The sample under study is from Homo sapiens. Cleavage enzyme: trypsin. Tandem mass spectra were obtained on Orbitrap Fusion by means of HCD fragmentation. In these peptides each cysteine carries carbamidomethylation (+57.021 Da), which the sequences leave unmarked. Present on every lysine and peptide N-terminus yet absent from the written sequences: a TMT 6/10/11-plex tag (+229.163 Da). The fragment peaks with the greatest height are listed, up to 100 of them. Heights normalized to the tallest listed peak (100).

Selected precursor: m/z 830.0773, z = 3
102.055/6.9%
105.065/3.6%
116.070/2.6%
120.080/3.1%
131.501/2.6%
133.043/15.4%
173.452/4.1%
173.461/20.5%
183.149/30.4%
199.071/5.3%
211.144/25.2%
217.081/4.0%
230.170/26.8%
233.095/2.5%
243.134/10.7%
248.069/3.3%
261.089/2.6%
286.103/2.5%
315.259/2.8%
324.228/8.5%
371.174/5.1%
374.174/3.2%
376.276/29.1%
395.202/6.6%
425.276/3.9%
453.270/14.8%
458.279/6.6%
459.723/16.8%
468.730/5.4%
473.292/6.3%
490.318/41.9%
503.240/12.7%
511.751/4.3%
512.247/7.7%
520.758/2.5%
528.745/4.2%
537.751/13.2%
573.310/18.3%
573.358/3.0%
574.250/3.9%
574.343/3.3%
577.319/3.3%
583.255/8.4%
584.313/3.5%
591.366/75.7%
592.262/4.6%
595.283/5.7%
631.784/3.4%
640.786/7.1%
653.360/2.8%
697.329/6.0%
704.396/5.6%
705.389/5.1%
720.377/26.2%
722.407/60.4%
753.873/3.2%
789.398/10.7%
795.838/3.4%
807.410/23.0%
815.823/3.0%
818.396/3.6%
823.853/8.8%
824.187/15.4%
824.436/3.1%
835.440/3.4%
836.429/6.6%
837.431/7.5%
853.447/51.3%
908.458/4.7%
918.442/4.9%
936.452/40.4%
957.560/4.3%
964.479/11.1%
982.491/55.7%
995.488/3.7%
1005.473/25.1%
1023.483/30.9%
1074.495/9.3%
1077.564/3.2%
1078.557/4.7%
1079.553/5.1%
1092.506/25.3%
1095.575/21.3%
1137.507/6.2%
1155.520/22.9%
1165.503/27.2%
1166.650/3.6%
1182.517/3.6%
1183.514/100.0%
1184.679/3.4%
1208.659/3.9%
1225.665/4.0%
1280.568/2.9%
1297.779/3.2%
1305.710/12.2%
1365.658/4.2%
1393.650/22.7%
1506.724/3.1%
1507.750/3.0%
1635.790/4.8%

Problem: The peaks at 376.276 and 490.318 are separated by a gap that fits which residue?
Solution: The distance between the peaks is 114.042, which fits the residue mass of asparagine (N), 114.043.

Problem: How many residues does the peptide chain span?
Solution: Length: 17 residues.

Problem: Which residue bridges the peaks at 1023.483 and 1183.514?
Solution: The separation is 160.031, consistent with cysteine (C) with carbamidomethylation at residue mass 160.031.

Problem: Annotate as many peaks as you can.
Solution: 1183.514 -> b8, 591.366 -> y3, 722.407 -> y4, 982.491 -> y6, 853.447 -> y5, 490.318 -> y2, 936.452 -> b6, 1023.483 -> b7, 183.149 -> internal PL-CO, 376.276 -> y1, 1165.503 -> b8-H2O, 230.170 -> whole tag, 720.377 -> b4, 211.144 -> internal PL, 1005.473 -> b7-H2O, 807.410 -> b5, 1155.520 -> a8, 1393.650 -> b10, 1095.575 -> y7, 573.310 -> b3, 133.043 -> imm C(cam), 453.270 -> internal PLLE, 1305.710 -> y9, 964.479 -> y6-H2O, 243.134 -> internal LE, 789.398 -> b5-H2O, 324.228 -> internal PLL, 102.055 -> imm E, 836.429 -> y5-NH3, 458.279 -> b2, 473.292 -> y2-NH3, 704.396 -> y4-H2O, 199.071 -> internal SE-H2O, 371.174 -> internal CPL, 1079.553 -> y7-NH3+i, 918.442 -> b6-H2O, 1635.790 -> b12, 1078.557 -> y7-NH3, 908.458 -> a6, 1365.658 -> a10, 217.081 -> internal SE, 1208.659 -> y8, 995.488 -> a7, 584.313 -> internal PLLEM, 835.440 -> y5-H2O, 248.069 -> internal SC, 574.343 -> y3-NH3, 374.174 -> internal LEM, 1077.564 -> y7-H2O, 120.080 -> imm F, 1506.724 -> b11, 573.358 -> y3-H2O, 1280.568 -> b9, 315.259 -> a1, 653.360 -> y9²⁺, 261.089 -> internal EM, 233.095 -> internal MT

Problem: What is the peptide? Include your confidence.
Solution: IDDFSESCPLLEMMTNK [0.99]